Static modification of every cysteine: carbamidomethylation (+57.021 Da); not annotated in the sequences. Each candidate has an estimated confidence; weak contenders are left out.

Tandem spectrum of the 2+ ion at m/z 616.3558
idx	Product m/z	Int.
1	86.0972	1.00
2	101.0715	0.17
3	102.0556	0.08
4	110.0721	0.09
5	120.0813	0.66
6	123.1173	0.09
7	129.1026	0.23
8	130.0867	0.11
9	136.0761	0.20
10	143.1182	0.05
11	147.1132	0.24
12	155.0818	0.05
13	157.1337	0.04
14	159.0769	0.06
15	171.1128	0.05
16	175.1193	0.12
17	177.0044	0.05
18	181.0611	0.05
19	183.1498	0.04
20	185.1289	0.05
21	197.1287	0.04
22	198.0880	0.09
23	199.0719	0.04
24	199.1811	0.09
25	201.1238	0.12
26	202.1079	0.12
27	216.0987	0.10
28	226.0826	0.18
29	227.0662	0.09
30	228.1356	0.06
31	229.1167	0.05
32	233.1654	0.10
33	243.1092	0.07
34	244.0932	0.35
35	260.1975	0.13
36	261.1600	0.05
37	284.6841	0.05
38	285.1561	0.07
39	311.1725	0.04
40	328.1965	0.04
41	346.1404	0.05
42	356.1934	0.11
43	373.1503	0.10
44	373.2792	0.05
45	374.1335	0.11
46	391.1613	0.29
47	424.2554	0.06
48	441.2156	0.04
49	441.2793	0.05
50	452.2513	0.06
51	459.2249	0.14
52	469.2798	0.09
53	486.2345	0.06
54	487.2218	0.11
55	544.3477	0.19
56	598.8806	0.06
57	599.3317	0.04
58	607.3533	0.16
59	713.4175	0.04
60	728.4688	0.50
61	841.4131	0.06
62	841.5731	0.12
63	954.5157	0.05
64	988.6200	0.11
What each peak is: 147.1132 is y1 +K | 260.1975 is y2 +L | 373.2792 is y3 +L | 544.3477 is y5 +GN | 728.4688 is y7 +LA | 988.6200 is y9 +FI | 244.0932 is b2 +QD | 391.1613 is b3 +F | 129.1026 is y1-H2O | 130.0867 is y1-NH3 | 226.0826 is b2-H2O | 227.0662 is b2-NH3 | 373.1503 is b3-H2O | 374.1335 is b3-NH3 | 486.2345 is b4-H2O | 487.2218 is b4-NH3 | 101.0715 is a1 | 216.0987 is a2 | 607.3533 is precursor-H2O^2 | 157.1337 is LA-CO internal | 185.1289 is LA internal | 228.1356 is NL internal | 233.1654 is FI-CO internal | 243.1092 is AGN internal | 261.1600 is FI internal | 285.1561 is GNL internal | 356.1934 is LAGN internal | 86.0972 is imm. L/I | 120.0813 is imm. F
Candidate sequences:
  QDFILAGNLLK, probability 99%
PTMs: none
Theoretical neutral mass: 1230.6972 Da
Precursor mass error: -0.1 ppm
Organism: Ectocarpus siliculosus
Observed mass: 1230.697 Da

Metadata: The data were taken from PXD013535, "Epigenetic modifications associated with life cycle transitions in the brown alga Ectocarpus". Sample origin: Ectocarpus siliculosus. Sample conditions: strain: Ec32; material: histones from isolated nuclei; extract: acid-extracted histones, SDS-PAGE gel band, protease digest. Proteins were cut into peptides with trypsin. For these measurements the instrument was Q Exactive HF-X and fragmentation was done by HCD.